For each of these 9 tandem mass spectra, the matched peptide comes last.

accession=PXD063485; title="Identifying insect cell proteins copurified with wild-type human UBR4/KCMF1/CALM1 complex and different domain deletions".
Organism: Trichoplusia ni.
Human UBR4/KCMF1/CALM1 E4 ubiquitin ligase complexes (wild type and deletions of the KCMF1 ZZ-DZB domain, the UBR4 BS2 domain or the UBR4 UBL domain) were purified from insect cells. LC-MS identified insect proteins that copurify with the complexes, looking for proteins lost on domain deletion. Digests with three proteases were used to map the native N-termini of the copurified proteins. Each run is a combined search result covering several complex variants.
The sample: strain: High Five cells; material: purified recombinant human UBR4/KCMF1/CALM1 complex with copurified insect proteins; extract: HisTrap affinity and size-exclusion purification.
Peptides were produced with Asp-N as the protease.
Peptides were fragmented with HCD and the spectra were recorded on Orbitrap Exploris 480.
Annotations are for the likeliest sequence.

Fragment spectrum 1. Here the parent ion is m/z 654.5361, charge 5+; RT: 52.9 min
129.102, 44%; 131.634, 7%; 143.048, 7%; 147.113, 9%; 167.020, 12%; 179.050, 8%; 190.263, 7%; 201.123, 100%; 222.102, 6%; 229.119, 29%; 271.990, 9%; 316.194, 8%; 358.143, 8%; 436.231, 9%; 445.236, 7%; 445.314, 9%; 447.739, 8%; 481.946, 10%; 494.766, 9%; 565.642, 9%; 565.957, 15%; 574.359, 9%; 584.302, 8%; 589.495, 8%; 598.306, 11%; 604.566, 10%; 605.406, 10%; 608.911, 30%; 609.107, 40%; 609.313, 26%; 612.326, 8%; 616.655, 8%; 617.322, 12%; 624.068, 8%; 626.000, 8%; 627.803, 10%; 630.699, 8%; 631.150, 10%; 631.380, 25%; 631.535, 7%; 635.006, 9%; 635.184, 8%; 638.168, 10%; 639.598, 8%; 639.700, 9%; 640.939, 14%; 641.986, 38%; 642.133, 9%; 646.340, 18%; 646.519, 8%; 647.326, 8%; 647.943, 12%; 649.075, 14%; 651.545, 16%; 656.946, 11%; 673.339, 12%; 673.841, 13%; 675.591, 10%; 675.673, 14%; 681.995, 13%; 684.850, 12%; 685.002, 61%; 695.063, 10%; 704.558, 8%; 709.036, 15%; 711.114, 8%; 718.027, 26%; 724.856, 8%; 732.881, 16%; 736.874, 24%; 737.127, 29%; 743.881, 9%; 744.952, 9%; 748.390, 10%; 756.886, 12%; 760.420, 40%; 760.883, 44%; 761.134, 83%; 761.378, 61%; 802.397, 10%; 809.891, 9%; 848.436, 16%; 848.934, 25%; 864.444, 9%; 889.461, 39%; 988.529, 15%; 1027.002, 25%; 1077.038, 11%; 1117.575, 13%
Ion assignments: 201.12 -> a2 | 129.10 -> y1-H2O | 760.42 -> y7 | 609.11 -> y29^5 iso1 | 889.46 -> y8 | 641.99 -> b19+++ | 608.91 -> y29^5 | 229.12 -> b2 | 718.03 -> b21+++ | 609.31 -> y29^5 iso2 | 631.38 -> y6 | 988.53 -> y9 | 673.84 -> y12++ iso1 | 1117.58 -> y10 | 673.34 -> y12++ | 445.31 -> y4 | 436.23 -> y8-H2O++ | 494.77 -> y9++ | 147.11 -> y1 | 574.36 -> y5 | 589.50 -> y28^5 | 316.19 -> y6++ | 358.14 -> internal-EPM | 445.24 -> y8++
Suggested sequence: DLPPAGEGKKEGSSEIKAEPMEVEEGEAKVK - probable, 90%

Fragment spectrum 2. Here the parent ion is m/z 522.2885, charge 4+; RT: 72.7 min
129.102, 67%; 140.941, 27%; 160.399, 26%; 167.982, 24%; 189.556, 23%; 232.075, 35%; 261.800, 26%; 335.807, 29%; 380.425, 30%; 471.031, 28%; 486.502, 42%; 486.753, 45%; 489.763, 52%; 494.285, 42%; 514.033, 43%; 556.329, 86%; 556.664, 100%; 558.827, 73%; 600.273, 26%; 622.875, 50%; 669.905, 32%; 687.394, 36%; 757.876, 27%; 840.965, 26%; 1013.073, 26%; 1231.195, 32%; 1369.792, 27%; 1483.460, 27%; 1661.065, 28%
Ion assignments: 558.83 -> y9++ | 622.88 -> y10++ | 687.39 -> y11++ | 600.27 -> b5
Suggested sequence: DARQELEKAWVGRRMKL - probable, 90%

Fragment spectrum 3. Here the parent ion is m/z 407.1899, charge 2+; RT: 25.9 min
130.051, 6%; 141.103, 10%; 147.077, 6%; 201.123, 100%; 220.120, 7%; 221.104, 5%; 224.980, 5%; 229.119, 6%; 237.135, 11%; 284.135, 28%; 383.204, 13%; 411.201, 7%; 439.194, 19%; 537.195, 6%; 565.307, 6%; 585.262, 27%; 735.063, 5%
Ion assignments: 201.12 -> a2 | 284.14 -> y2 | 585.26 -> y5 | 439.19 -> internal-SDVH | 383.20 -> y3 | 237.14 -> internal-VH | 147.08 -> y1 | 130.05 -> y1-NH3 | 229.12 -> b2
Suggested sequence: DLSDVHQ - confident, 99%

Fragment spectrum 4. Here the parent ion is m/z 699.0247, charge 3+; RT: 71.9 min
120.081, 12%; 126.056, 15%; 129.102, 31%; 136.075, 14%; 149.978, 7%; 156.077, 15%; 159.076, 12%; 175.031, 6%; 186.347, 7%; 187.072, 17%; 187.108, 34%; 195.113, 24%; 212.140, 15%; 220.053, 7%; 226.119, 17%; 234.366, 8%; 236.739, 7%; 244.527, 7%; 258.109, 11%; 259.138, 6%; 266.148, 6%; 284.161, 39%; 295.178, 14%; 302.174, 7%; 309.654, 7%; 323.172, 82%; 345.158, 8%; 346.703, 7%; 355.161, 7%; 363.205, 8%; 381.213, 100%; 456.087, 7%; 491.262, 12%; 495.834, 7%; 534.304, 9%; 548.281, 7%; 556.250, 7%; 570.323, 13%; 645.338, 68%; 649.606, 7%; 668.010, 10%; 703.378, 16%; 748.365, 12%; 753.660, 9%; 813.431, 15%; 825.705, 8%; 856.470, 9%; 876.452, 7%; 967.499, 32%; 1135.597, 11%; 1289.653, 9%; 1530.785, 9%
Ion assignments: 381.21 -> y4 | 323.17 -> internal-PPQ | 645.34 -> internal-PPQPPQ | 284.16 -> y3 | 187.11 -> y2 | 187.07 -> b2 | 703.38 -> y7 | 491.26 -> internal-PAPPQ | 159.08 -> a2 | 748.37 -> b8 | 258.11 -> b3 | 363.21 -> y4-H2O | 355.16 -> b4 | 548.28 -> internal-PQPPQ | 266.15 -> y3-H2O
Suggested sequence: DAAPAPPQPPQPPQPPQPPPA - probable, 90%

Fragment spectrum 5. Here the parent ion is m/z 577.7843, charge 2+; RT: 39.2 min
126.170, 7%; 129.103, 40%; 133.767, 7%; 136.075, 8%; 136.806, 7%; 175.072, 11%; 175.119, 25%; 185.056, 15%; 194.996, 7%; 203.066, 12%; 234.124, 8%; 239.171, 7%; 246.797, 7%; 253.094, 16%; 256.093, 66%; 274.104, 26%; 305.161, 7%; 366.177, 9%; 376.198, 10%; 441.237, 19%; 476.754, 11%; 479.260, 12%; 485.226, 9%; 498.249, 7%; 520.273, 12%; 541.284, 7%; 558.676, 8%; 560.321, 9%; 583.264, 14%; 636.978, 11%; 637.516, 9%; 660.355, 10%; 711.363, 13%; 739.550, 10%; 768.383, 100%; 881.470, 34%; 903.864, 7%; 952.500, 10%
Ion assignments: 768.38 -> y6 | 256.09 -> b3-H2O | 881.47 -> y7 | 274.10 -> b3 | 441.24 -> y7++ | 185.06 -> b2-H2O | 583.26 -> y4 | 711.36 -> y5 | 520.27 -> y9++ | 203.07 -> b2 | 476.75 -> y8++ | 175.07 -> a2 | 952.50 -> y8
Suggested sequence: DSALGKC[+57.0215]RTF - confident, 99%

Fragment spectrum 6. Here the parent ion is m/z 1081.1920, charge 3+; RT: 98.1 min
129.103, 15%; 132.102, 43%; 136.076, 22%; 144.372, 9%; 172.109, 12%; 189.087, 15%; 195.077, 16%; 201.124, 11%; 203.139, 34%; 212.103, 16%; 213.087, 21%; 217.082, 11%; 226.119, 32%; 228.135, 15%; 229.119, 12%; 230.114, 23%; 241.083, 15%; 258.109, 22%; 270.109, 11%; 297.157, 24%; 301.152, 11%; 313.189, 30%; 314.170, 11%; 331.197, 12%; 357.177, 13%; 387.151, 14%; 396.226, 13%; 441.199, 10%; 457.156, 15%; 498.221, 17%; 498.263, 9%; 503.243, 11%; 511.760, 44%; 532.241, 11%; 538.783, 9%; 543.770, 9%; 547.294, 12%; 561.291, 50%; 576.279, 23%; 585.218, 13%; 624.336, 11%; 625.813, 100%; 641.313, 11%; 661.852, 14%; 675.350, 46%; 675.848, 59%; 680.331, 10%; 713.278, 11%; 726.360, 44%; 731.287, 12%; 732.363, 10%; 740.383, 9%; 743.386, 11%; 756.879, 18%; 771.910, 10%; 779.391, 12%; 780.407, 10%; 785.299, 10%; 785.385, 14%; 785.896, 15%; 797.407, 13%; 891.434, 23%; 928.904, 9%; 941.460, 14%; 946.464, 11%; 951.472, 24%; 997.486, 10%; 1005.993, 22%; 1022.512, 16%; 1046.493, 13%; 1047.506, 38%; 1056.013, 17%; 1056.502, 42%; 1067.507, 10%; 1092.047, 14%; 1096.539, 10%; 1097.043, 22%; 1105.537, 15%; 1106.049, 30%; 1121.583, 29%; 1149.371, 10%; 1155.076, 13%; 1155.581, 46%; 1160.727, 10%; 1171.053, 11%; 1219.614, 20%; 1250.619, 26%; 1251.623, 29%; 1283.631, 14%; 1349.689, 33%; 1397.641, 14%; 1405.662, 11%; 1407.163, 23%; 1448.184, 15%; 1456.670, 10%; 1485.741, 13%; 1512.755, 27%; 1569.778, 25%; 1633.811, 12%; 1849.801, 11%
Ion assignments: 625.81 -> b10++ | 675.85 -> b11++ iso1 | 561.29 -> b9++ | 675.35 -> b11++ | 511.76 -> b8++ | 726.36 -> b5 | 132.10 -> y1 | 1047.51 -> b18-NH3++ | 203.14 -> y2 | 1349.69 -> b11 | 226.12 -> b2-H2O | 313.19 -> y3-H2O | 1121.58 -> b9 | 1251.62 -> b10 iso1 | 1512.76 -> b12 | 1250.62 -> b10 | 1569.78 -> b13 | 297.16 -> internal-PQA | 951.47 -> b7 | 891.43 -> b15++ | 230.11 -> internal-TQ | 136.08 -> Y immonium | 258.11 -> internal-QE | 1097.04 -> b19-NH3++ | 213.09 -> internal-PD | 756.88 -> b12++ | 1056.01 -> b18++ | 212.10 -> internal-TQ-H2O | 1022.51 -> b8 | 1105.54 -> b19++ | 228.14 -> internal-VQ | 189.09 -> internal-DT-CO | 1283.63 -> b22++ | 785.39 -> b13++ | 387.15 -> internal-QEE | 1155.08 -> b20++ | 357.18 -> internal-VQE | 396.23 -> internal-PQAV | 229.12 -> internal-VE | 331.20 -> y3 | 624.34 -> internal-PQAVEV | 503.24 -> b8-NH3++ | 201.12 -> internal-TV | 270.11 -> internal-GPD | 314.17 -> y3-NH3 | 641.31 -> internal-PDVETV | 217.08 -> internal-DT | 301.15 -> internal-TQA | 1405.66 -> b24++ | 441.20 -> internal-PDVE | 1096.54 -> b19-H2O++
Suggested sequence: DKRYYPQAVEVYGPDVETVVQEEDTQAL - confident, 99%

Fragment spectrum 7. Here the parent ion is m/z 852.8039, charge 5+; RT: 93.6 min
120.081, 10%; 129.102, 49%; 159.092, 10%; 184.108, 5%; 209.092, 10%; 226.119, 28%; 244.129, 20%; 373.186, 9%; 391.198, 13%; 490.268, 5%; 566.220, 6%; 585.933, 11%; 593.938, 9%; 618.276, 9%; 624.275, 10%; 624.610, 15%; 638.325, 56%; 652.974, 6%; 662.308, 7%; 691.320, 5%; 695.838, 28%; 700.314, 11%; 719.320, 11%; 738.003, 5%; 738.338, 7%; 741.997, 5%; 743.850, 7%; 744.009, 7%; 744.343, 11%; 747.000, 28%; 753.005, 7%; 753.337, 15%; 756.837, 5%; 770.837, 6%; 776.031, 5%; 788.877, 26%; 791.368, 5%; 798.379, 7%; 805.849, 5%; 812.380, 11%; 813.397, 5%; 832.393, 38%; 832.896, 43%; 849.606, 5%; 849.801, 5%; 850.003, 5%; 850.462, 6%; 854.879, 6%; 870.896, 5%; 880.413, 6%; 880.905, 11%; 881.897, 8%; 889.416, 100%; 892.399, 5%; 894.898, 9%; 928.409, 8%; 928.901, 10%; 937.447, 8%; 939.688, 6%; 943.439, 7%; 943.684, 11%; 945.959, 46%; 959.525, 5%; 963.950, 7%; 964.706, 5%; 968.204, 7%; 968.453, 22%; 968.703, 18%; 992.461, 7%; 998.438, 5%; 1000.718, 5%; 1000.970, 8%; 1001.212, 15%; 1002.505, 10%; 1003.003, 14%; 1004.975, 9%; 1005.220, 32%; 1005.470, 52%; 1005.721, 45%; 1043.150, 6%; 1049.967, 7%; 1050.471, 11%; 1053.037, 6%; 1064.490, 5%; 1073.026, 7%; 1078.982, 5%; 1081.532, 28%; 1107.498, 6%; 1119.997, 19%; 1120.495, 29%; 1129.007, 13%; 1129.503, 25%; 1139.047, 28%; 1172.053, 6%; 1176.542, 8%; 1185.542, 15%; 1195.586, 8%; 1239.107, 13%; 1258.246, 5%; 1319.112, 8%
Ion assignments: 889.42 -> y15++ | 638.33 -> y11++ | 945.96 -> y16++ | 832.90 -> y14++ iso1 | 832.39 -> y14++ | 1120.50 -> b20-NH3++ | 226.12 -> b2-H2O | 1081.53 -> y19++ | 1139.05 -> y20++ | 695.84 -> y12++ | 788.88 -> y13++ | 1129.50 -> b20++ iso1 | 244.13 -> b2 | 1120.00 -> b20-H2O++ | 753.34 -> b20+++ iso1 | 1185.54 -> b21++ | 624.61 -> b16+++ iso1 | 1003.00 -> y17++ iso1 | 1239.11 -> y22++ | 1129.01 -> b20++ | 391.20 -> b3 | 700.31 -> b18+++ | 880.91 -> y15-NH3++ | 719.32 -> b19+++ | 1050.47 -> b18++ iso1 | 812.38 -> b14++ | 159.09 -> W immonium | 120.08 -> F immonium | 624.28 -> b16+++ | 1002.51 -> y17++ | 373.19 -> b3-H2O | 1319.11 -> y23++ | 1195.59 -> y21++ | 937.45 -> y16-NH3++ | 992.46 -> b17++ | 1049.97 -> b18++ | 743.85 -> b13++ | 1073.03 -> y19-NH3++ | 753.01 -> b20+++ | 880.41 -> y15-H2O++ | 566.22 -> y4 | 892.40 -> b15++ | 490.27 -> b4
Suggested sequence: DKFVC[+57.0215]GGARGQFYHC[+57.0215]SIDGTLINSWDGVRVNALC[+57.0215]C[+57.0215]RA - confident, 99%

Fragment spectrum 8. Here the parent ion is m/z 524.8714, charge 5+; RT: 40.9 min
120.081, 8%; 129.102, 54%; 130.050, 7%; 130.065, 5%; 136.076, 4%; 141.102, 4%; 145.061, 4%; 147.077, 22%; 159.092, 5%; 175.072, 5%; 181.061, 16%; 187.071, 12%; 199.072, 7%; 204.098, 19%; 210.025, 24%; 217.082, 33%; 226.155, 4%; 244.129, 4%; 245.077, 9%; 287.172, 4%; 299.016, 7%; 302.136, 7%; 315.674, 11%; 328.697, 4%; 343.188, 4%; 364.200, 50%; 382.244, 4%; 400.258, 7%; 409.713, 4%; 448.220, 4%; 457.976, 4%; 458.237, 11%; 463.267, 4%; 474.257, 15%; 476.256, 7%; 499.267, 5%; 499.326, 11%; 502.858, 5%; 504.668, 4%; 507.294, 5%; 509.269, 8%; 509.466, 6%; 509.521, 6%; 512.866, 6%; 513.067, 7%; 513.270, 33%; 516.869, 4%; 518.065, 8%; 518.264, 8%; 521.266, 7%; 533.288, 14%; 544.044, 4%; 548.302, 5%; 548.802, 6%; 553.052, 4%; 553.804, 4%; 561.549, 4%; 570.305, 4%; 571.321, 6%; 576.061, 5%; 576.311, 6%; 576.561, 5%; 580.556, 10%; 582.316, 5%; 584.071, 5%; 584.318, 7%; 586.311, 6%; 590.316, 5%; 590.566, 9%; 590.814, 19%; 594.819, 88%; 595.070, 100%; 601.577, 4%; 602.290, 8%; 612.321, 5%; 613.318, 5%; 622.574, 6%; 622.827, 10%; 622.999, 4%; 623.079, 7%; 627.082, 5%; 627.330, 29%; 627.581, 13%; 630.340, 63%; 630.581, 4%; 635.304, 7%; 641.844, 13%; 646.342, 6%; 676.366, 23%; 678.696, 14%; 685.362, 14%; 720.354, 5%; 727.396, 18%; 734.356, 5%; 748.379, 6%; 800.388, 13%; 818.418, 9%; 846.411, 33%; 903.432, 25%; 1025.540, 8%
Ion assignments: 217.08 -> a2 | 513.27 -> y9++ | 676.37 -> y12++ | 685.36 -> y6 | 678.70 -> y18+++ | 800.39 -> y7 | 187.07 -> y2-H2O | 458.24 -> y4 | 245.08 -> b2 | 1025.54 -> y9 | 302.14 -> y3 | 521.27 -> precursor-H2O^5 | 635.30 -> b10++ | 646.34 -> y17+++ | 571.32 -> y5 | 734.36 -> b12++ | 159.09 -> W immonium | 343.19 -> y6++
Suggested sequence: DEWRPAERQTPTKPKDNLRPEG - confident, 99%

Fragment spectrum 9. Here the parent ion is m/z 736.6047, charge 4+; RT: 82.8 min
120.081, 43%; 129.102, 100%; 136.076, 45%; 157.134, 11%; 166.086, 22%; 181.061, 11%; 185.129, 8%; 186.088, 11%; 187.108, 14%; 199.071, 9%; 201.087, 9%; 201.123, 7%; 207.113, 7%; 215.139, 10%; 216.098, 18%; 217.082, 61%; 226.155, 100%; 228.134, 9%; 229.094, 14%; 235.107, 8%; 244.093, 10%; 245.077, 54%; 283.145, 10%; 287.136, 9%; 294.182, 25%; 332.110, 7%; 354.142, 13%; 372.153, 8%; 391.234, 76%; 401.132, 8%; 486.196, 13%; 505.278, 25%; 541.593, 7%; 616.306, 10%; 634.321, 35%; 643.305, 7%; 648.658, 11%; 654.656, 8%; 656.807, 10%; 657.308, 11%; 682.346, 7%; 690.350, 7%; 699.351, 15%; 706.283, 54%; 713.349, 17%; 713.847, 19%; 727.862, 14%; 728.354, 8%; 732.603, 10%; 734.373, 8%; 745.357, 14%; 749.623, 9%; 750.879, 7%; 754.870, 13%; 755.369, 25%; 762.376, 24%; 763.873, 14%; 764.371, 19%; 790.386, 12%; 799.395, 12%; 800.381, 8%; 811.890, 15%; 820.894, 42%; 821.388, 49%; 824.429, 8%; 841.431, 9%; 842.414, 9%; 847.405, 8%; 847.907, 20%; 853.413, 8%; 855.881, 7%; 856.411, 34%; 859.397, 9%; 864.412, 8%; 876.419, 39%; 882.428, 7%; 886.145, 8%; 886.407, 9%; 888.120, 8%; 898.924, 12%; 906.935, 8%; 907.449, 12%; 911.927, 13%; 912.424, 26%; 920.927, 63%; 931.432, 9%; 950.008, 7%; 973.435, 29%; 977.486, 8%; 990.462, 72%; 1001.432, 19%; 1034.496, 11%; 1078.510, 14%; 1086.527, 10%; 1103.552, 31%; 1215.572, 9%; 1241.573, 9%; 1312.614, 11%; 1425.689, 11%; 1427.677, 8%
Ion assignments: 226.16 -> internal-PK | 391.23 -> y3 | 990.46 -> y8 | 920.93 -> b16++ | 217.08 -> a2 | 245.08 -> b2 | 706.28 -> b6 | 136.08 -> Y immonium | 120.08 -> F immonium | 820.89 -> b14++ | 876.42 -> y7 | 634.32 -> y5 | 856.41 -> b15++ | 1103.55 -> y9 | 973.44 -> y8-NH3 | 912.42 -> b16-NH3++ | 294.18 -> y2 | 755.37 -> b13-NH3++ | 505.28 -> y4 | 762.38 -> y6 | 166.09 -> y1 | 847.91 -> b15-NH3++ | 713.85 -> b12++ iso1 | 764.37 -> b13++ iso1 | 216.10 -> internal-TN | 713.35 -> b12++ | 811.89 -> b14-H2O++ | 763.87 -> b13++ | 745.36 -> y6-NH3 | 229.09 -> internal-NN | 1078.51 -> b9 | 754.87 -> b13-H2O++ | 354.14 -> internal-NQE-H2O | 911.93 -> b16-H2O++ | 486.20 -> internal-NNQE | 1425.69 -> b12 | 1312.61 -> b11 | 1034.50 -> b18++ | 657.31 -> b11++ iso1 | 157.13 -> internal-AL-CO | 186.09 -> internal-NA | 1086.53 -> y9-NH3 | 244.09 -> internal-EN | 215.14 -> internal-LT | 656.81 -> b11++ | 616.31 -> y5-H2O | 931.43 -> b8 | 1215.57 -> y10-NH3 | 201.09 -> internal-AE | 228.13 -> internal-IN | 859.40 -> y7-NH3 | 1241.57 -> b10 | 287.14 -> internal-TNA | 977.49 -> b17++ | 847.41 -> b15-H2O++ | 401.13 -> b4-H2O | 185.13 -> internal-AL | 372.15 -> internal-NQE | 235.11 -> internal-YA | 207.11 -> internal-YA-CO | 332.11 -> b3 | 643.31 -> y11-H2O++
Suggested sequence: DESSMRPKFYALTNAEINNQENPKF - confident, 99%